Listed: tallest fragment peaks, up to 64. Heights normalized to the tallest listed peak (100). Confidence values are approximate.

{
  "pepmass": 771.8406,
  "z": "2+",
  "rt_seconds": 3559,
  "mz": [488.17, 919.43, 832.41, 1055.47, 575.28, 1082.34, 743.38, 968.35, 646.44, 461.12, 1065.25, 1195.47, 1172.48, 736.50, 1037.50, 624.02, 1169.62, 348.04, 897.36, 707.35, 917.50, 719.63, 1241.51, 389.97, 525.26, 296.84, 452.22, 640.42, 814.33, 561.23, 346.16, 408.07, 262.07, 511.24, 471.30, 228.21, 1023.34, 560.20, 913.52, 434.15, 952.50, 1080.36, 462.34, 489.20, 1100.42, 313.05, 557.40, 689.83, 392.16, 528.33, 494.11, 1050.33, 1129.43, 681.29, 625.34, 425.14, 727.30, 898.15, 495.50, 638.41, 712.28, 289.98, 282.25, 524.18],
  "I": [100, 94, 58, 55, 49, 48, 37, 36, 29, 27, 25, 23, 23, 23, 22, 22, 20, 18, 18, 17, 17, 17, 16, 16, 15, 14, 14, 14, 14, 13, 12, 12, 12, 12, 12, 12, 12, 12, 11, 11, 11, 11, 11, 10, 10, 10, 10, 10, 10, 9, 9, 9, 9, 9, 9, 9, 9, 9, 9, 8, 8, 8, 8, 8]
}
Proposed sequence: AEM[+15.9949]LYSGEASPEDK (confidence 0.99)
Modified residues: oxidation on M3
Precursor mass error: +7.2 ppm
Intensity explained: 53%
Observed mass: 1541.667 Da
Ions assigned: 262.07 = y2, 488.17 = y4, 575.28 = y5, 646.44 = y6, 832.41 = y8, 919.43 = y9, 1082.34 = y10, 1195.47 = y11, 736.50 = y13++, 348.04 = b3, 461.12 = b4, 624.02 = b5, 897.36 = b8, 968.35 = b9, 1055.47 = b10, 814.33 = y8-H2O, 1037.50 = b10-H2O, 489.20 = y4 M+1

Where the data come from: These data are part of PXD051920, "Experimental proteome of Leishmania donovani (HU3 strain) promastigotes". The analysed material came from Leishmania donovani. Sample conditions: strain: HU3; material: promastigote cells; time: mid-logarithmic growth phase; medium: RPMI with 10% fetal bovine serum and hemin. The proteins underwent trypsin digestion. Acquired on LTQ Orbitrap Velos. The fragment scans are low resolution (about ±0.5 m/z).